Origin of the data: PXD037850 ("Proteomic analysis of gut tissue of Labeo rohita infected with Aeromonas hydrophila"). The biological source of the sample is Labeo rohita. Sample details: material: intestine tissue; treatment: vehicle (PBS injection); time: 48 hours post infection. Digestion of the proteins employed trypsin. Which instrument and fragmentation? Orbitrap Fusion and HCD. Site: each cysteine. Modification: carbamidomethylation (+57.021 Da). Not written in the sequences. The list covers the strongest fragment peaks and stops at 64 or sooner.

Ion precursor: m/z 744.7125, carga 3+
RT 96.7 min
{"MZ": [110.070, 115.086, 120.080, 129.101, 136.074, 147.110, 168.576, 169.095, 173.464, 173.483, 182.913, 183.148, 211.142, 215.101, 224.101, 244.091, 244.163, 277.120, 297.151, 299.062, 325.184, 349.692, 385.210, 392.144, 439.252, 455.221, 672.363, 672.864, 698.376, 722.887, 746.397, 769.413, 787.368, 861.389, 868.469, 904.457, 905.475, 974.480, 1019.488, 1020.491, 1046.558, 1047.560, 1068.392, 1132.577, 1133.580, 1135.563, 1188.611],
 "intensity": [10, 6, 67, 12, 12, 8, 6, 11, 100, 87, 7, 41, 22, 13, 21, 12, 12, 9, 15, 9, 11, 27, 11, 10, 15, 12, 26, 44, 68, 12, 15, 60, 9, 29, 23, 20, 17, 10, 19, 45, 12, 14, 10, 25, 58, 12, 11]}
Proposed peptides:
* VDEFALDALAGDFVAPAQSAPK, probability 90%
PTMs: none | Chemical formula: C101H154N24O33 | Precursor mass error: +2.1 ppm | Matched intensity: 33% | Cleavages seen: 7 of 21 | Observed mass: 2231.116 Da | Stretches of unproven order: V1-D2, E3-A8, A10-V14, P16-A20
Fragment ions: {"120.08": "imm(F)", "129.10": "y1-H2O", "147.11": "y1", "215.10": "b2", "244.09": "int(AGD)", "244.16": "y2", "297.15": "int(PAQ)", "349.69": "y7++", "385.21": "y8++", "392.14": "int(DEF)", "455.22": "int(PAQSA)", "698.38": "y7", "769.41": "y8", "861.39": "b8", "974.48": "b9"}